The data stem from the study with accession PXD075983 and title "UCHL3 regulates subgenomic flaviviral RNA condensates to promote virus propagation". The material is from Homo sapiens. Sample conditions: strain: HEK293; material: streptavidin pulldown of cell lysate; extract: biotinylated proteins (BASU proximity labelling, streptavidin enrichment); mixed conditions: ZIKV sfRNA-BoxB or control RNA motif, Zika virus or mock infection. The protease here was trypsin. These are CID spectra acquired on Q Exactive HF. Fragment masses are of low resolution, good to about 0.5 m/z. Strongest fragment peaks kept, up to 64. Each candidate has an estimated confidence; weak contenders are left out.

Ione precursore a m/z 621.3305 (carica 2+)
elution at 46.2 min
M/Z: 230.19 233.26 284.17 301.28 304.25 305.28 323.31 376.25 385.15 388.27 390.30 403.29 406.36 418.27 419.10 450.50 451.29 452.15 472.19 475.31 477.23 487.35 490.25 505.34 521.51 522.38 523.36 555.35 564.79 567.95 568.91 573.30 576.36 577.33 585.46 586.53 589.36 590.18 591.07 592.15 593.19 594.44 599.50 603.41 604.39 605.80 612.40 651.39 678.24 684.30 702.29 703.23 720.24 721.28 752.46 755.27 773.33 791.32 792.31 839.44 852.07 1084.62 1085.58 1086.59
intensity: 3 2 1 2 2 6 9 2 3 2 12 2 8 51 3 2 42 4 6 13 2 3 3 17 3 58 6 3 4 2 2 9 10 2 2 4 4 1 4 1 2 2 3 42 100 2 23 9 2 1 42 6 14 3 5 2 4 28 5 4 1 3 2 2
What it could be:
1. (+42.01)-ATSTSTEAK(+304.21) [0.99]
PTMs: acetylation on the N-terminus and a TMTpro tag on K9 | Monoisotopic mass: 1240.6472 Da | Error: -0.6 ppm | Matched intensity: 47% | Bonds covered: 6 of 8 | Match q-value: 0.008 | Protein match: BLOC-3 complex member HPS4 (HPS4, Q9NQG7) | Measured neutral mass: 1240.646 Da
Peak labels: [(385.15, "b4-H2O"), (451.29, "y1"), (452.15, "y1 iso1"), (472.19, "b5-H2O"), (490.25, "b5"), (505.34, "y2-NH3"), (522.38, "y2"), (523.36, "y2 iso1"), (564.79, "y8++"), (573.30, "b6-H2O"), (612.40, "parent-H2O++"), (651.39, "y3"), (702.29, "b7-H2O"), (703.23, "b7-H2O iso1"), (720.24, "b7"), (721.28, "b7 iso1"), (752.46, "y4"), (773.33, "b8-H2O"), (791.32, "b8"), (792.31, "b8 iso1"), (839.44, "y5")]